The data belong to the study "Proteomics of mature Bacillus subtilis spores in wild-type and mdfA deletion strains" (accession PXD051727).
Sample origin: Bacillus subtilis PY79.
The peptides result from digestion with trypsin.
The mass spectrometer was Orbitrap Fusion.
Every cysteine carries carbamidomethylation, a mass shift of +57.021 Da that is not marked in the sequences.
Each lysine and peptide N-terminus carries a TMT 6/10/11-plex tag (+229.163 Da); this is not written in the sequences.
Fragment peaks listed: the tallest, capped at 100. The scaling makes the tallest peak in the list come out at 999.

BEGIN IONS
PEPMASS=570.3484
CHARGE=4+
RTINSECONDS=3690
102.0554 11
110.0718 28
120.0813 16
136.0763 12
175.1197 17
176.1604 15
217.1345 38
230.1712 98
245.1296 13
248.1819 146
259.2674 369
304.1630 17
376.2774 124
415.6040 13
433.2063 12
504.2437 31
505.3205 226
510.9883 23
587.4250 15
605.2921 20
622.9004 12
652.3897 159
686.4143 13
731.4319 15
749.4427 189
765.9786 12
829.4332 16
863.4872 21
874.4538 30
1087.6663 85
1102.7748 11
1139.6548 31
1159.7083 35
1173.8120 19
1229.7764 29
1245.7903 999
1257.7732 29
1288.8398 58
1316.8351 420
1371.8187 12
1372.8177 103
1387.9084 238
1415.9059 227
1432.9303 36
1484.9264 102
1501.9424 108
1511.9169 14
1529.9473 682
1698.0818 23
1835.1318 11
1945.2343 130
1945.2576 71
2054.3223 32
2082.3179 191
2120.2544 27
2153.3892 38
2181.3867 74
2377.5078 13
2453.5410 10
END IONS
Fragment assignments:
1245.79 b4
1529.95 b7
1316.84 b5
1387.91 a6
1415.91 b6
505.32 y2
749.44 y4
652.39 y3
376.28 y1
1501.94 a7
230.17 whole tag
1288.84 a5
217.13 PF-CO internal
863.49 y5
120.08 imm. F
731.43 y4-H2O
587.43 b1
245.13 PF internal
102.06 imm. E
1102.77 a3
Hits:
1. KKWDAVNPFEK, 99%
PTMs: only the fixed ones | Formula: C96[13C]16H176N20[15N]4O25 | Error: -0.5 ppm | Bonds covered: 8 of 10 | Protein match: Benzaldehyde dehydrogenase YfmT (yfmT, O06478) | Protein positions: 59-69 | Taxon: Bacillus subtilis | Measured neutral mass: 2277.364 Da | Order not shown by the fragments: K2-D4